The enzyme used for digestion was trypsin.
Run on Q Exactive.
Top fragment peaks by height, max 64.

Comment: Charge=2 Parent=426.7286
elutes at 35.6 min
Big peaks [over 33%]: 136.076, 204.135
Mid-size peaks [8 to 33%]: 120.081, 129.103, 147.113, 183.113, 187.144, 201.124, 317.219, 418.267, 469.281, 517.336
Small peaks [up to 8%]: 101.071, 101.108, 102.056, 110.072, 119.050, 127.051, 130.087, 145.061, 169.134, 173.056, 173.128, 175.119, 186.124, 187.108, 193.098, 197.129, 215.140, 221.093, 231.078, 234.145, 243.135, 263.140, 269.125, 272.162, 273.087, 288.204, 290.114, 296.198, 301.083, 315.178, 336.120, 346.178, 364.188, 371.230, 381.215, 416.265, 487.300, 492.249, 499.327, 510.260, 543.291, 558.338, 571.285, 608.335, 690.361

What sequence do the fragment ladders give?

At charge 2+, a precursor m/z of 426.7286 gives a neutral mass of 851.443 Da.

y series, C-terminal residue first, counted from water plus a proton (19.018):
y1 147.113: +128.095 = K
y2 204.135: +57.022 = G
y3 317.219: +113.084 = L/I
y4 418.267: +101.048 = T
y5 517.336: +99.069 = V
Final y -> MH+: 335.11 = an unread stretch

b series read N-terminus first; origin at a proton (1.007):
b2 173.056: +172.049 = maybe D + G; order not shown
b3 336.120: +163.064 = Y

Result: <gap 172.049>YVTLGK, incomplete where a mass is shown. Read L as L or I.

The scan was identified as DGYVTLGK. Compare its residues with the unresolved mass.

172.049 Da is DG, whose residues add up to 172.048.
Its calculated mass is 851.439 Da, and the precursor gives 851.443.

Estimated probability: 99%
Annotation:
| m/z | ion |
|---|---|
| 147.113 | y1 |
| 204.135 | y2 |
| 317.219 | y3 |
| 418.267 | y4 |
| 517.336 | y5 |
| 173.056 | b2 |
| 336.120 | b3 |
| 129.103 | y1-H2O |
| 130.087 | y1-NH3 |
| 186.124 | y2-H2O |
| 187.108 | y2-NH3 |
| 201.124 | y4-NH3(2+) |
| 499.327 | y5-H2O |
| 145.061 | a2 |
| 187.144 | internal-TL-CO |
| 193.098 | internal-GY-CO |
| 197.129 | internal-TL-H2O |
| 215.140 | internal-TL |
| 221.093 | internal-GY |
| 263.140 | internal-YV |
| 272.162 | internal-TLG |
| 346.178 | internal-YVT-H2O |
| 364.188 | internal-YVT |
| 371.230 | internal-VTLG |
| 101.108 | immonium K |
| 136.076 | immonium Y |
Probable second peptide in the scan: ERVGEFAAQIR/3 at m/z 425.90, with y1 175.119, y2 288.204, y3 416.265, y4 487.300, y5 558.338, b5 571.285